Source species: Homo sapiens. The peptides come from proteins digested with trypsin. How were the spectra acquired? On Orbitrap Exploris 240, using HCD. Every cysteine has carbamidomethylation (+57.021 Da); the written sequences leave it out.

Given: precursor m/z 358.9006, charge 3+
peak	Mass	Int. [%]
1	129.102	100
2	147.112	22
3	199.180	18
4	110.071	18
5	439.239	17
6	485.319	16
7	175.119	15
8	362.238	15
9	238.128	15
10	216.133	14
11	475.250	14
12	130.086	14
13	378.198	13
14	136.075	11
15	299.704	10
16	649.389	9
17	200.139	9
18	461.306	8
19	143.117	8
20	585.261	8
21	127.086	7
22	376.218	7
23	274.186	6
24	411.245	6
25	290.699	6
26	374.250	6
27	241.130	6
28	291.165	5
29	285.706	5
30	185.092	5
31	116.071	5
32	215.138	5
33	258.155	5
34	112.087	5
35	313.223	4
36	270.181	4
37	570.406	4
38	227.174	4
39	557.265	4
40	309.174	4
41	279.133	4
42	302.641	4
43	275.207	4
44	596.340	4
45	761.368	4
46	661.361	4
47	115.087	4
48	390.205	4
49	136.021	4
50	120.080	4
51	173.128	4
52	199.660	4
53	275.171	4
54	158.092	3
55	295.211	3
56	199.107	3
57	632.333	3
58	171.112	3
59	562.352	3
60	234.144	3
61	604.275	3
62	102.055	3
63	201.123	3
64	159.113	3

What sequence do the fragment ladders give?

The neutral mass calculated from the precursor m/z 358.9006 and charge 3+ is 1073.680 Da.

The y series is read from the C-terminus and starts from water plus a proton (19.018):
y1 147.112: +128.094 = K
y2 275.207: +128.095 = K
y3 362.238: +87.031 = S
y4 461.306: +99.068 = V
y5 562.352: +101.046 = T
y6 649.389: +87.037 = S
Delta (MH+ - last y): 425.30 = an unread stretch

Here is the b series, read from the N-terminus and starting from a proton (1.007):
b2 200.139: +199.132 = a gap consistent with A + K
b3 313.223: +113.084 = L/I

Given the precursor mass, the b ion at 313.223 and the y ion at 649.389 break bonds that are 113.08 apart: L/I

These singly charged ions give only part of the sequence: [199.132]LLSTVSKK. Each L may be isoleucine.

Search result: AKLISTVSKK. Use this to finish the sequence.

The gap of 199.132 is AK, calculated 199.132.
Its calculated mass is 1073.681 Da, and the precursor gives 1073.680.

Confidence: firm, 99%
Fragment annotation: {"147.112": "y1+", "275.207": "y2+", "362.238": "y3+", "461.306": "y4+", "562.352": "y5+", "649.389": "y6+", "200.139": "b2+", "313.223": "b3+", "129.102": "y1-H2O+", "130.086": "y1-NH3+", "295.211": "b3-H2O+"}